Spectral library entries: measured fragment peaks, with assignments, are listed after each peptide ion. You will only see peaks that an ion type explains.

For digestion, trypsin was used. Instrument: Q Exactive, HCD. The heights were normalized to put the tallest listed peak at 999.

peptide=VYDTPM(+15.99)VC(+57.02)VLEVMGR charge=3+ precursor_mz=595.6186
133.043 258 imm C(cam)
136.076 861 imm Y
175.119 250 y1
185.165 185 int. VL-28
213.159 133 int. VL
232.140 233 y2
235.144 657 a2
243.134 143 int. LE
245.095 487 int. PM(+15.99)
263.139 213 b2
344.163 233 int. PM(+15.99)V
346.155 138 y3-17
363.180 330 y3
462.249 581 y4
591.291 934 y5
704.375 999 y6
723.300 194 b6
803.443 475 y7
963.472 315 y8
1062.541 212 y9
Confidence: confident, 99%